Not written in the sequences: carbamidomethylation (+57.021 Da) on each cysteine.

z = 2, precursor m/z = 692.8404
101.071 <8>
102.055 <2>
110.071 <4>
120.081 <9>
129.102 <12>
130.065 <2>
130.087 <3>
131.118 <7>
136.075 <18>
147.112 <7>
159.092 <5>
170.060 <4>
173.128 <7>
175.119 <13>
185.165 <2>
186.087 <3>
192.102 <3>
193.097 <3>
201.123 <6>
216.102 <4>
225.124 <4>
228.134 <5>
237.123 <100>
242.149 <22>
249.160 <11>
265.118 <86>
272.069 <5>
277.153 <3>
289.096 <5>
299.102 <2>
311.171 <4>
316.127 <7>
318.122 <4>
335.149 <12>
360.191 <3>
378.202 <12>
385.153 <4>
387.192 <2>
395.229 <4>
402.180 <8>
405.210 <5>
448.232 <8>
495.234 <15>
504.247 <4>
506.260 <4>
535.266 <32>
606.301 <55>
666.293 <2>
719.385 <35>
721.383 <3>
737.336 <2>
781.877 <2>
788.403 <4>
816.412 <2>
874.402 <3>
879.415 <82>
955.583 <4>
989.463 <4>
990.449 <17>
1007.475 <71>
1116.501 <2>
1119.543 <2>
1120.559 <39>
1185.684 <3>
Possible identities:
#1 TYIQCIASICR: high
Modifications: only the fixed ones
Formula: C58H97N17O18S2
Calculated mass: 1383.6639 Da
Precursor error: +1.7 ppm
Matched intensity: 83%
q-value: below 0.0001
From protein: TATA-binding protein interacting (TIP20) domain-containing protein (A0A7M7G789)
Location: 231-241
Organism: Nasonia vitripennis
Observed mass: 1383.666 Da
Peak assignments: 237.123 -> a(2) | 265.118 -> b(2) | 879.415 -> y(7) | 1007.475 -> y(8) | 606.301 -> y(5) | 1120.559 -> y(9) | 719.385 -> y(6) | 535.266 -> y(4) | 242.149 -> internal IQ | 136.075 -> imm Y | 990.449 -> y(8)-NH3 | 495.234 -> y(8)-H2O^2 | 175.119 -> y(1) | 378.202 -> b(3) | 335.149 -> y(2) | 249.160 -> internal YI-CO | 101.071 -> imm Q | 448.232 -> y(3) | 402.180 -> internal IQC | 173.128 -> internal SI-CO | 201.123 -> internal SI | 289.096 -> internal QC | 405.210 -> internal YIQ | 506.260 -> b(4) | 989.463 -> y(8)-H2O | 318.122 -> y(2)-NH3 | 277.153 -> internal YI | 666.293 -> b(5)

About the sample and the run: Organism of origin: Nasonia vitripennis. The protein sample was treated with trypsin for digestion. Acquisition was done on Q Exactive HF.